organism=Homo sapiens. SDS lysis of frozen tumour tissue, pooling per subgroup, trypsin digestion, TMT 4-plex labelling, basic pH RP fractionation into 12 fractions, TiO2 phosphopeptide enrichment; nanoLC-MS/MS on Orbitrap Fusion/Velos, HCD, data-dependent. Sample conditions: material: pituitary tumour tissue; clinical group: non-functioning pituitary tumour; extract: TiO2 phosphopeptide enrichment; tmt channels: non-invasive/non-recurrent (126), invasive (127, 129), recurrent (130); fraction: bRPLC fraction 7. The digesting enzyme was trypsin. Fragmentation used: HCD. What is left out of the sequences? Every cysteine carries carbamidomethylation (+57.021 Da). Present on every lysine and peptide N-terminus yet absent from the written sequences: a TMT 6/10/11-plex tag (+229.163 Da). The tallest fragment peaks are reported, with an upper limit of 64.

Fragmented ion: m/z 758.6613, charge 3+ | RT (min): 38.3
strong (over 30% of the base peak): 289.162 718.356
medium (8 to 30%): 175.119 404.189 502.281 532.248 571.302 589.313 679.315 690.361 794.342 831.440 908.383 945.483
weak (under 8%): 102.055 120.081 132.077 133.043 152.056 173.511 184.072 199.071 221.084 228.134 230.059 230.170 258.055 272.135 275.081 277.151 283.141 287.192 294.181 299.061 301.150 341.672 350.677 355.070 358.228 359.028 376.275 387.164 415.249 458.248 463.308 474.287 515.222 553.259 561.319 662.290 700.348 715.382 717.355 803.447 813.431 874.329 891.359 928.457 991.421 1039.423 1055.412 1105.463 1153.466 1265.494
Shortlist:
1) GAGSSEINCNM(+15.99)NDFQDNR [almost certain]
Modified residues: oxidation on M11; Precursor mass error: -0.8 ppm; Share of listed intensity explained: 82%; Bonds covered: 16 of 17; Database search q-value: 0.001; Protein's organism: Homo sapiens; Order taken from the database: C9-N10
What each peak is: 175.119 [y1], 289.162 [y2], 404.189 [y3], 532.248 [y4], 679.315 [y5], 794.342 [y6], 908.383 [y7], 1055.412 [y8], 287.192 [b1], 358.228 [b2], 415.249 [b3], 502.281 [b4], 589.313 [b5], 718.356 [b6], 831.440 [b7], 945.483 [b8], 272.135 [y2-NH3], 387.164 [y3-NH3], 515.222 [y4-NH3], 662.290 [y5-NH3], 891.359 [y7-NH3], 991.421 [y8-CH4SO], 1105.463 [y9-CH4SO], 1265.494 [y10-CH4SO], 571.302 [b5-H2O], 700.348 [b6-H2O], 813.431 [b7-H2O], 928.457 [b8-NH3], 474.287 [a4], 561.319 [a5], 690.361 [a6], 803.447 [a7], 228.134 [internal IN], 275.081 [internal NC], 102.055 [immonium E], 120.081 [immonium F], 133.043 [immonium C(cam)], 230.170 [cleaved tag]